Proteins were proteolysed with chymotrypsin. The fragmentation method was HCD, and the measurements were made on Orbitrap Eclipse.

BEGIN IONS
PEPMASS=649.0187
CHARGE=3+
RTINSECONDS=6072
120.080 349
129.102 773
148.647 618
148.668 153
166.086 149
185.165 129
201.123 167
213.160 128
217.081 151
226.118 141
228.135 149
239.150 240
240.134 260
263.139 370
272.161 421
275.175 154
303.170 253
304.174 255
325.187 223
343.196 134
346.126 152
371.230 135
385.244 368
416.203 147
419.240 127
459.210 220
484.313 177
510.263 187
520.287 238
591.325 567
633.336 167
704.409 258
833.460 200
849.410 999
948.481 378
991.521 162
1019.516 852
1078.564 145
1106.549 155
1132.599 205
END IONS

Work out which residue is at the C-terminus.
The residue is phenylalanine (F).

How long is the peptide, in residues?
Number of residues: 20.

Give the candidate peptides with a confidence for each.
GVSVVVGVAASGEEIATRPF
Match confidence: 99%

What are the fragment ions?
y9	1019.52
a2	129.10
y5	591.33
y2	263.14
internal VSVV	385.24
immonium F	120.08
y6	704.41
y4	520.29
b4-H2O	325.19
y9²⁺	510.26
y10	1106.55
y1	166.09
internal GVA	228.14
b3-H2O	226.12
b4	343.20
y3	419.24

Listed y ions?
y1, y2, y3, y4, y5, y6, y9 and y10.